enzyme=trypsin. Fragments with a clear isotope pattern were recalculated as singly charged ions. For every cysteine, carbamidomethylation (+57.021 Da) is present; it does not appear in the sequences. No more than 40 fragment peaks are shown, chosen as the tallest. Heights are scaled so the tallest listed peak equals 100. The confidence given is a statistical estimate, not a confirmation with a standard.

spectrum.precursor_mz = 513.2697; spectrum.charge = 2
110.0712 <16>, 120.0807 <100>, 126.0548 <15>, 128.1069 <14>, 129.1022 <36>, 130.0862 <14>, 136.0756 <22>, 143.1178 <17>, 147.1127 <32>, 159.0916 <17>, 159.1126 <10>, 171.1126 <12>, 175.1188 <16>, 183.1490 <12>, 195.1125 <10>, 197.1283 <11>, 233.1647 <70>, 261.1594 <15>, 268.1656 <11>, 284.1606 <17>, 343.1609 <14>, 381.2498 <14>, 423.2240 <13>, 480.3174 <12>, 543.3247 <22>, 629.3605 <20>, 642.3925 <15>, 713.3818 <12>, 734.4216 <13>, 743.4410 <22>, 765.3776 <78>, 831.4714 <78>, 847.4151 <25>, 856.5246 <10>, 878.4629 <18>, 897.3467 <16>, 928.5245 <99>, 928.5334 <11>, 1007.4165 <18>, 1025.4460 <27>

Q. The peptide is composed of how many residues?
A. Its length is 8 residues.

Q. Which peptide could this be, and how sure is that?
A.
  FINDIFEK (98%)

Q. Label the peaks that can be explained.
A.
| m/z | ion |
|---|---|
| 120.0807 | imm F |
| 765.3776 | y6 |
| 233.1647 | a2 |
| 129.1022 | y1-H2O |
| 147.1127 | y1 |
| 878.4629 | y7 |
| 261.1594 | b2 |
| 343.1609 | internal-IND |
| 130.0862 | y1-NH3 |
| 423.2240 | y3 |

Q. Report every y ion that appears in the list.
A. y1, y3, y6 and y7.